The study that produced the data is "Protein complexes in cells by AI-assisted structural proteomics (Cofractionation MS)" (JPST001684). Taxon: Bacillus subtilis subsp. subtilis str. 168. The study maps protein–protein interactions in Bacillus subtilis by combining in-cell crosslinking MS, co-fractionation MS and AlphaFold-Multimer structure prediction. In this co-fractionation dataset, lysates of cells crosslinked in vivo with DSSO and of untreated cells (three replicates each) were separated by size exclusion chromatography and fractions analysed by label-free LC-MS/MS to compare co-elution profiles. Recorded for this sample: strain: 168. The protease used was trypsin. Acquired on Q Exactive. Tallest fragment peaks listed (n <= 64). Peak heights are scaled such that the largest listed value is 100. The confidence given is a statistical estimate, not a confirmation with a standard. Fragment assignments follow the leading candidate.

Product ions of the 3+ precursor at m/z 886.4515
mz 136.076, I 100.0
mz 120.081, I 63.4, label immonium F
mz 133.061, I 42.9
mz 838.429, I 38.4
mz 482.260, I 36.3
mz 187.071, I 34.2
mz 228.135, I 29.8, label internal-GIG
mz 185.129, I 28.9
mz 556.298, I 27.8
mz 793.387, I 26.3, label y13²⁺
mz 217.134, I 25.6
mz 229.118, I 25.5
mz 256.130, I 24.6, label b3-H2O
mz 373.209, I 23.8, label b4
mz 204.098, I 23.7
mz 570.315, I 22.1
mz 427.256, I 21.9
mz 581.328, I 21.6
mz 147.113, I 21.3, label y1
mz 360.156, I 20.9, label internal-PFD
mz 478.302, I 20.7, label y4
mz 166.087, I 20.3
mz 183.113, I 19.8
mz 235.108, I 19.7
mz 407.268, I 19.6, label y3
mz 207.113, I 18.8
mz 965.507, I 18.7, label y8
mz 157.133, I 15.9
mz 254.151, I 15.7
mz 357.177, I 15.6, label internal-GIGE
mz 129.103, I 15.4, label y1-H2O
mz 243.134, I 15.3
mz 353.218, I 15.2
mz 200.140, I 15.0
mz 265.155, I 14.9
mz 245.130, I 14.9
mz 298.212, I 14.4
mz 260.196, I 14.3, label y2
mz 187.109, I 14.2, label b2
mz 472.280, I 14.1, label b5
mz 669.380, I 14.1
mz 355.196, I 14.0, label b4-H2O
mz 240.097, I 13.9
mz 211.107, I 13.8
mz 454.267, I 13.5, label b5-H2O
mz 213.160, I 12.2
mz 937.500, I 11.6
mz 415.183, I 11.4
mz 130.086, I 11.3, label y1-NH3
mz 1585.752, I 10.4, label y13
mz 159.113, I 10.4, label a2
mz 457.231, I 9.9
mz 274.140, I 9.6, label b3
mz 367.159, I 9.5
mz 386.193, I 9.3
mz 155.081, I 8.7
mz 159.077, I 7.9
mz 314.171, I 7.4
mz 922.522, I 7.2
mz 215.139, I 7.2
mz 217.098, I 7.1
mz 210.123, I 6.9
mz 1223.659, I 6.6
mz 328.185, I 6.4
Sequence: VSSVVIMGIGEPFDNFNEMLAFLK
How sure: 90%
Other possibilities: none in contention
Mods: none | Elemental formula: C122H189N27O35S2 | Monoisotopic mass: 2656.3281 Da | Mass error: +1.7 ppm | Bonds covered: 10 of 23 | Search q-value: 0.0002